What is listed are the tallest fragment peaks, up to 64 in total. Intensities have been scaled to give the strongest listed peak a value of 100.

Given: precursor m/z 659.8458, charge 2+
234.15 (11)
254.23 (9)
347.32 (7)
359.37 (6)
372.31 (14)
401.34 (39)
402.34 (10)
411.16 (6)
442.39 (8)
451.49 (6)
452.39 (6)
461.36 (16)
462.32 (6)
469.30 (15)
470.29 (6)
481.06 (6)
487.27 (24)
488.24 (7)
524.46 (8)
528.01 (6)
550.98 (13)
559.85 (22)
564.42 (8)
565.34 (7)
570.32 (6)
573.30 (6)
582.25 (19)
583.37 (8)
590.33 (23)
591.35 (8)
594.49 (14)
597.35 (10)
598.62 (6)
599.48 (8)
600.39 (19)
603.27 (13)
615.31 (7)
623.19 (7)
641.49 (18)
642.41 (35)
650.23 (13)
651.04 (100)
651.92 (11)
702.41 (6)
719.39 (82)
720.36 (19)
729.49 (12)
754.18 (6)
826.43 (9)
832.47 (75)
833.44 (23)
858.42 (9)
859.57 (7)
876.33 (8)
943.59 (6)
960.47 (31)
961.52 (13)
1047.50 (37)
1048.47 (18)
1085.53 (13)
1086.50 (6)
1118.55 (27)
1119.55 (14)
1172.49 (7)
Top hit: LSASQIEENLSK - very strong, 99%
Chemical formula: C55H95N15O22; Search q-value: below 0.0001; Observed mass: 1317.677 Da; Residues the ladder does not order: none
Fragment annotation:
234.15 → y2 +SK
347.32 → y3 +L
461.36 → y4 +N
590.33 → y5 +E
719.39 → y6 +E
832.47 → y7 +I
960.47 → y8 +Q
1047.50 → y9 +S
524.46 → y9++
1118.55 → y10 +A
559.85 → y10++
603.27 → y11++ +S
359.37 → b4
487.27 → b5 +Q
600.39 → b6 +I
729.49 → b7 +E
858.42 → b8 +E
1085.53 → b10 +NL
1172.49 → b11 +S
573.30 → y5-NH3
702.41 → y6-NH3
943.59 → y8-NH3
550.98 → y10-H2O++
594.49 → y11-H2O++
254.23 → b3-H2O
469.30 → b5-H2O
582.25 → b6-H2O
651.04 → parent-H2O++
462.32 → y4 iso1
488.24 → b5 iso1
591.35 → y5 iso1
720.36 → y6 iso1
833.44 → y7 iso1
961.52 → y8 iso1
1048.47 → y9 iso1
1086.50 → b10 iso1
1119.55 → y10 iso1

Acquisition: The study covers Bathymodiolus thermophilus and Bathymodiolus azoricus. Conditions of this sample: material: gill tissue. Digest: trypsin. Fragment m/z values are accurate only to about 0.5.